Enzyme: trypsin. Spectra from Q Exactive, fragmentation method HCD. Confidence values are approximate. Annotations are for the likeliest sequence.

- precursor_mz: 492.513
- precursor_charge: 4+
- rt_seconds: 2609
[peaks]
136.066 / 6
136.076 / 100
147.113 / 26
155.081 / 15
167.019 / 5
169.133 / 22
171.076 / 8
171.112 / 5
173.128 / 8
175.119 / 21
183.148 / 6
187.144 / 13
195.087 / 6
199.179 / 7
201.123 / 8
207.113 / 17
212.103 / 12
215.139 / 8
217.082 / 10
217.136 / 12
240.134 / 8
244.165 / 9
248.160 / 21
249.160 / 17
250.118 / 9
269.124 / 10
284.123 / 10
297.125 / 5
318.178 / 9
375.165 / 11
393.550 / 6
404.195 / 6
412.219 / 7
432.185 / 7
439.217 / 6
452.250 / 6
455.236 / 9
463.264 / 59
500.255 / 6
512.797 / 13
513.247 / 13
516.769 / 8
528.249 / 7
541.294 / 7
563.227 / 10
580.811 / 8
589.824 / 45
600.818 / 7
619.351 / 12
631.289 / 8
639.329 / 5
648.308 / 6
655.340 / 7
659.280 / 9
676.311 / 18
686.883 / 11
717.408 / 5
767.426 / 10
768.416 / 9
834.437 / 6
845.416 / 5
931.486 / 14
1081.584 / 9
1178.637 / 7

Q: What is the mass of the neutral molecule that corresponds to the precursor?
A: Evaluating 4 × (m/z − 1.00728) gives 1966.023 Da.

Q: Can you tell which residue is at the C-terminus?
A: The residue is lysine (K).

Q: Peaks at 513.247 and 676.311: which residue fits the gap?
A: Here the gap is 163.064, a match for tyrosine (Y) with its residue mass of 163.063.

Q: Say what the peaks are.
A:
147.11: y1 +K
248.16: y2 +T
639.33: y5 +DLY
767.43: y6 +K
1081.58: y9 +GEK
541.29: y9(2+)
1178.64: y10 +P
589.82: y10(2+)
393.55: y10(3+)
513.25: b5
676.31: b6 +Y
580.81: y10-18(2+)
659.28: b6-17
217.14: a2
269.12: internal GPN
284.12: internal PGE
375.17: internal PNY
412.22: internal PGEK
432.19: internal GPNY
655.34: internal PGEKKD
136.08: Imm-Y

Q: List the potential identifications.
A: IMGPNYIPGEKKDLYTK [99%]